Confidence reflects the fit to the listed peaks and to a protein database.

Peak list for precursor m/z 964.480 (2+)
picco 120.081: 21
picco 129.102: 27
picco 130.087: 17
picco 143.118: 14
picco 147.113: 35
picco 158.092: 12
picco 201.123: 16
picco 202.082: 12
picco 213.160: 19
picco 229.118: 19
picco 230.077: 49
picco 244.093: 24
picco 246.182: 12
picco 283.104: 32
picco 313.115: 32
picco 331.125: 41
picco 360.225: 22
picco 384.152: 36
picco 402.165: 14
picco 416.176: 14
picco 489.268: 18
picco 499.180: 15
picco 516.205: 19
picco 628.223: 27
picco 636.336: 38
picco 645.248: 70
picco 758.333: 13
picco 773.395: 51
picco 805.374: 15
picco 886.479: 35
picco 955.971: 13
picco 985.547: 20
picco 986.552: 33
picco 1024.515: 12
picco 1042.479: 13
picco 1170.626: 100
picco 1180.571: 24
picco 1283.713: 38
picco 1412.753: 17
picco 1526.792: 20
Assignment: (cam)-GDTANEIGQVLHFENVK
Assignment confidence: leaning, 70%
Measured neutral mass: 1926.945 Da
Peak labels: y1 = 147.113 | y2 = 246.182 | y3 = 360.225 | y4 = 489.268 | y5 = 636.336 | y6 = 773.395 | y7 = 886.479 | y8 = 985.547 | y10 = 1170.626 | y11 = 1283.713 | y12 = 1412.753 | y13 = 1526.792 | b2 = 230.077 | b3 = 331.125 | b4 = 402.165 | b5 = 516.205 | b6 = 645.248 | b7 = 758.333 | b10 = 1042.479 | y1-18 = 129.102 | y1-17 = 130.087 | b3-18 = 313.115 | b4-18 = 384.152 | b5-17 = 499.180 | b6-17 = 628.223 | a2 = 202.082 | p-17^2 = 955.971 | internal VL = 213.160 | internal NE = 244.093 | internal TANE = 416.176 | imm(F) = 120.081

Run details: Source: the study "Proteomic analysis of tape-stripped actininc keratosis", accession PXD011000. Sample source (organism): Homo sapiens. Experimental condition: material: skin stratum corneum (tape strip); clinical group: actinic keratosis lesion. The protease here was trypsin. Fragment spectra were generated by HCD and measured on Q Exactive.